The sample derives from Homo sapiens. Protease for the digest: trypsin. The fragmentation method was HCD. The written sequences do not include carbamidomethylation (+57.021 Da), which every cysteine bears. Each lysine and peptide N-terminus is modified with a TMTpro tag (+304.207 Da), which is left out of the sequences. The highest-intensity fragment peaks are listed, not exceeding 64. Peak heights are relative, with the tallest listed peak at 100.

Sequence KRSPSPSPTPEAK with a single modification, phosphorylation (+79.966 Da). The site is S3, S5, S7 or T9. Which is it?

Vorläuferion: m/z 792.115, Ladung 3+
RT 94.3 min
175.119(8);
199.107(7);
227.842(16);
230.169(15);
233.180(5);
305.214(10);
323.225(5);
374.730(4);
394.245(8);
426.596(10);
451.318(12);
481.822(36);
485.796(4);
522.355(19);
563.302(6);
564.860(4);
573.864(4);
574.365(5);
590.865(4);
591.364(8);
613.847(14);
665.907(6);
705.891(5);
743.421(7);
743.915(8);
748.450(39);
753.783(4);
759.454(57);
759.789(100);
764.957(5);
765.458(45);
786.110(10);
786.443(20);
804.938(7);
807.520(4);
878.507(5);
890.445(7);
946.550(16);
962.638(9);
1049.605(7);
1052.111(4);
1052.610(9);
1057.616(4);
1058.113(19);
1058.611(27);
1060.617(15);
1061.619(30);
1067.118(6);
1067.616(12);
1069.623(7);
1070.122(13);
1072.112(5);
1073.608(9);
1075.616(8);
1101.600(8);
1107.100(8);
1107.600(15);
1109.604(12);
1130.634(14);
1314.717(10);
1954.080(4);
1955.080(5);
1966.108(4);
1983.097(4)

b3 at 1060.617 and y10 at 1314.717 will fit S3 but will not fit S5. When tested against b3 at 1060.617, y8 at 1130.634 and y10 at 1314.717, the placement at S3 holds and the placement at S7 does not. The fragment evidence, y6 at 946.550, b3 at 1060.617 and y8 at 1130.634, agrees with S3 but not with T9. The modification lies on S3, hence KRS(+79.97)PSPSPTPEAK.

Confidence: very high
Ions assigned:
451.318 y1
522.355 y2
748.450 y4
374.730 y4(2+)
946.550 y6
1130.634 y8
1314.717 y10
1060.617 b3
962.638 b3-H3PO4
481.822 b3-H3PO4(2+)
573.864 b5-H3PO4(2+)
613.847 b5-H2O(2+)
665.907 b7-H3PO4(2+)
705.891 b7-H2O(2+)
764.957 b9-H3PO4(2+)
804.938 b9-H2O(2+)
759.454 precursor-H3PO4(3+)
786.110 precursor-H2O(3+)
786.443 precursor-NH3(3+)
305.214 whole tag
574.365 b5-H3PO4(2+) isotope
759.789 precursor-H3PO4(3+) isotope